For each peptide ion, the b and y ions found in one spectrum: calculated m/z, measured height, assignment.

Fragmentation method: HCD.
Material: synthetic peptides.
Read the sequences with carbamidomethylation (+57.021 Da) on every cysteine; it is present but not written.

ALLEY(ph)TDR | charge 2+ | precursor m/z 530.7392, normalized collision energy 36
175.119(40) = y1+
185.128(50) = b2+
290.146(7) = y2+
298.213(4) = b3+
382.137(2) = y5++
391.194(12) = y3+
438.679(18) = y6++
634.223(60) = y4+
763.266(89) = y5+
876.350(100) = y6+
989.434(3) = y7+

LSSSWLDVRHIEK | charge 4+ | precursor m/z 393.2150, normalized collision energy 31
147.113(65) = y1+
201.123(35) = b2+
261.161(17) = y6+++
276.155(43) = y2+
341.703(4) = y5++
389.239(16) = y3+
391.238(100) = y6++
432.235(7) = b11+++
448.751(51) = y7++
505.293(68) = y8++
526.298(9) = y4+
598.333(51) = y9++
641.849(55) = y10++
682.399(10) = y5+
685.365(18) = y11++
781.468(29) = y6+
896.495(36) = y7+
1009.579(25) = y8+

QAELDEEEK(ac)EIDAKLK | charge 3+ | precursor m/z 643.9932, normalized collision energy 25
147.113(4) = y1+
200.103(5) = b2+
260.197(11) = y2+
329.146(2) = b3+
344.224(1) = y6++
459.329(5) = y4+
493.798(8) = y8++
558.319(6) = y9++
574.356(9) = y5+
622.840(12) = y10++
687.362(24) = y11++
744.875(100) = y12++
801.417(45) = y13++
816.483(13) = y7+
865.938(30) = y14++
901.457(12) = y15++
944.384(3) = b8+
986.588(5) = y8+
1115.631(2) = y9+

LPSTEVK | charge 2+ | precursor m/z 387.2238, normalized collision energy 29
147.113(15) = y1+
211.144(4) = b2+
246.181(24) = y2+
330.682(100) = y6++
375.224(3) = y3+
476.271(11) = y4+
563.304(52) = y5+
660.356(58) = y6+

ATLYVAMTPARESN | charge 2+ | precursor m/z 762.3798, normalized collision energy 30
173.092(8) = b2+
286.176(12) = b3+
449.239(18) = b4+
548.308(7) = b5+
619.345(8) = b6+
673.326(7) = y6+
774.374(100) = y7+
905.415(50) = y8+
976.452(100) = y9+
1075.520(48) = y10+
1175.624(2) = b11+
1238.583(19) = y11+

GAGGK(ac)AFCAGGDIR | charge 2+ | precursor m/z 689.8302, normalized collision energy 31
129.066(3) = b2+
175.119(8) = y1+
186.087(2) = b3+
243.109(5) = b4+
288.203(62) = y2+
403.230(2) = y3+
413.214(15) = b5+
460.251(4) = y4+
484.251(11) = b6+
517.273(22) = y5+
568.779(4) = y10++
588.310(27) = y6+
597.290(1) = y11++
625.801(2) = y12++
631.320(4) = b7+
748.341(53) = y7+
791.350(2) = b8+
862.388(1) = b9+
895.409(89) = y8+
966.446(100) = y9+
1091.458(1) = b12+
1136.552(8) = y10+
1193.573(3) = y11+
1250.595(5) = y12+

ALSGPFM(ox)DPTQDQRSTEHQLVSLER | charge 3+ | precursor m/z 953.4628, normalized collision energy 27
175.119(18) = y1+
185.128(15) = b2+
272.160(9) = b3+
504.278(9) = y4+
716.430(12) = y6+
791.918(35) = y13++
835.365(12) = b8+
849.432(9) = y14++
1012.511(100) = y17++
1070.025(29) = y18++
1110.590(9) = y9+
1143.543(21) = y19++
1265.603(15) = y21++
1294.114(12) = y22++
1337.630(18) = y23++
1394.172(9) = y24++

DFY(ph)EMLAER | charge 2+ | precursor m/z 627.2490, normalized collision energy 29
175.119(13) = y1+
263.103(21) = b2+
304.162(11) = y2+
375.199(41) = y3+
488.283(35) = y4+
506.132(19) = b3+
569.736(13) = y8++
619.323(41) = y5+
635.175(21) = b4+
748.366(52) = y6+
766.215(5) = b5+
991.395(100) = y7+